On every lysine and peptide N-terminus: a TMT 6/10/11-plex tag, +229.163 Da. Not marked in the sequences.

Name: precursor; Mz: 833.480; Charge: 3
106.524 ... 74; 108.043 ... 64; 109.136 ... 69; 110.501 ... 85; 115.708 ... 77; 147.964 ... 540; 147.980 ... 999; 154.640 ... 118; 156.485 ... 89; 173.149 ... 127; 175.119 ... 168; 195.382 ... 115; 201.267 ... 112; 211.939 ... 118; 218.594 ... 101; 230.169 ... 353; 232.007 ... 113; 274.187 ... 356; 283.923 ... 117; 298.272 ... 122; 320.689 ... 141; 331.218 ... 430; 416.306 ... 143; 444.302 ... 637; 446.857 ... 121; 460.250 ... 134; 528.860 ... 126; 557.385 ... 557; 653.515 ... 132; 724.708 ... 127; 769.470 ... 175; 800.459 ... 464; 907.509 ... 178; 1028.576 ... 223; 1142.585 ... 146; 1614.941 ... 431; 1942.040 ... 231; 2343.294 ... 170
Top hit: TLLPDDTQKLDNLLGEVR
Estimated confidence: 99%
Modifications: only the fixed ones | Formula: C104[13C]8H190N26[15N]2O35 | Calculated monoisotopic mass: 2497.4157 Da | Cleavages seen: 10 of 17 | Source protein: Actin cross-linking family 7 (MACF1, A0A8C0TGK1) | Protein's organism: Canis lupus
Ion assignments:
175.12 y1
230.17 cleaved tag
274.19 y2
331.22 b1
416.31 a2
444.30 b2
460.25 y4
557.39 b3
769.47 b5
800.46 y7
1028.58 y9
1614.94 y12
1942.04 y15

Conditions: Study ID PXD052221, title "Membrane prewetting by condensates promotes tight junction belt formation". The sample comes from Canis lupus familiaris. Conditions of this sample: strain: MDCK-II. The proteins underwent trypsin digestion. Acquisition was done on Orbitrap Fusion Lumos.